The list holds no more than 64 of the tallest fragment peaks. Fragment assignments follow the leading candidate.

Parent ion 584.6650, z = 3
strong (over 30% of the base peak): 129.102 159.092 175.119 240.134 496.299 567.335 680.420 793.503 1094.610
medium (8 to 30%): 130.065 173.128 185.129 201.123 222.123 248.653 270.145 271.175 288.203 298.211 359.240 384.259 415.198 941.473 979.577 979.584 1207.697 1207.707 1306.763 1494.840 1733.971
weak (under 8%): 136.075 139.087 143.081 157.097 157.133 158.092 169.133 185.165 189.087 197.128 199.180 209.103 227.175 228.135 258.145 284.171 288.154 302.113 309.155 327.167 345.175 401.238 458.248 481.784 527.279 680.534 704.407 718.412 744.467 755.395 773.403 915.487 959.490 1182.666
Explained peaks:
y6: 680.42
y5: 567.34
y1: 175.12
b2-18: 240.13
y7: 793.50
y4: 496.30
y9: 1094.61
Imm-W: 159.09
y13: 1494.84
y10: 1207.70
STV-18 internal: 270.15
y3: 359.24
y8: 979.58
y2-17: 271.18
LLA internal: 298.21
y4(2+): 248.65
y11: 1306.76
LA internal: 185.13
LDW internal: 415.20
TV internal: 201.12
y2: 288.20
TV-28 internal: 173.13
b8-18: 941.47
b3-18: 327.17
b7-18: 755.40
y5(2+): 284.17
LA-28 internal: 157.13
ST internal: 189.09
b7: 773.40
y12(2+): 704.41
LL-28 internal: 199.18
AH internal: 209.10
LL internal: 227.18
b2: 258.15
STV internal: 288.15
b5-18: 527.28
b8: 959.49
DW internal: 302.11
b3: 345.18
y1-17: 158.09
y8-17(2+): 481.78
STVL internal: 401.24
Peptide: EKSTVLDWLLAHAIR [confident]
Formula: C80H130N22O22 | Precursor error: +0.1 ppm | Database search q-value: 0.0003 | Precursor neutral mass: 1750.973 Da

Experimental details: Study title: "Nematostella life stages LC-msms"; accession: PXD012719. The sample was prepared from Nematostella vectensis. Cleavage enzyme: trypsin. Instrument used: Q Exactive. Fragment m/z values are singly charged equivalents where a charge could be assigned, and as recorded otherwise.